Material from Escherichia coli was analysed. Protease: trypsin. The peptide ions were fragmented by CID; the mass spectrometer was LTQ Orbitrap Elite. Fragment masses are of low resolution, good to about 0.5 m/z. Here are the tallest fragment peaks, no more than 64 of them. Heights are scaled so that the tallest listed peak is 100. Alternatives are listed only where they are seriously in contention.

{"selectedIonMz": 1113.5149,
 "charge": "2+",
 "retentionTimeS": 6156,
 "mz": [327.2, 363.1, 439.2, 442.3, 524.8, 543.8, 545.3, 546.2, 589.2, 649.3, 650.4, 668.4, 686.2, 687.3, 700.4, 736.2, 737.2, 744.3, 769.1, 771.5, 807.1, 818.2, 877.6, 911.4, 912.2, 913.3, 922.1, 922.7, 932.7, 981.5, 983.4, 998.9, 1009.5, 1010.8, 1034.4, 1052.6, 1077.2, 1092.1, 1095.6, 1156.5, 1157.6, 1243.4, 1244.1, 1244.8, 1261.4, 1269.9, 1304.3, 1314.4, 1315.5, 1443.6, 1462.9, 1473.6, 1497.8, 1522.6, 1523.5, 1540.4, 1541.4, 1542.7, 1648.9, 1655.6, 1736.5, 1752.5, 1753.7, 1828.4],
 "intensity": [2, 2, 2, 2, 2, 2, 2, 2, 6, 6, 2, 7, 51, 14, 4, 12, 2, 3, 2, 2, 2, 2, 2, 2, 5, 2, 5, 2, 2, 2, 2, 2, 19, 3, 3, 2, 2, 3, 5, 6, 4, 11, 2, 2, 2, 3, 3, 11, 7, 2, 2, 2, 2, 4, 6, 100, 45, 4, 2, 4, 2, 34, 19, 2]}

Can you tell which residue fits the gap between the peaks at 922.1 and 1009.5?
The observed gap, 87.4, agrees with the residue mass of serine (S), 87.0.

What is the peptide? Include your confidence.
1. (-17.03)-QAYKPDPEASFSWSANTSTR 99%

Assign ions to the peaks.
y3 at 363.1, y7 at 736.2, y8 at 922.1, y9 at 1009.5, y10 at 1156.5, y11 at 1243.4, y12 at 1314.4, y13 at 1443.6, y14 at 1540.4, y15 at 1655.6, y16 at 1752.5, b6 at 686.2, b8 at 912.2, b9 at 983.4, b12 at 1304.3, y14-H2O at 1522.6, y14-NH3 at 1523.5, b6 13C at 687.3, y7 13C at 737.2, b8 13C at 913.3, y10 13C at 1157.6, y12 13C at 1315.5, y14 13C at 1541.4, y16 13C at 1753.7

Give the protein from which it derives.
Uncharacterized protein YjbD (yjbD, P32685), residues 68 to 87.

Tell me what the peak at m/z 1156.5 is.
The signal at m/z 1156.5 corresponds to y10, namely the last 10 residues (FSWSANTSTR), charge 1+.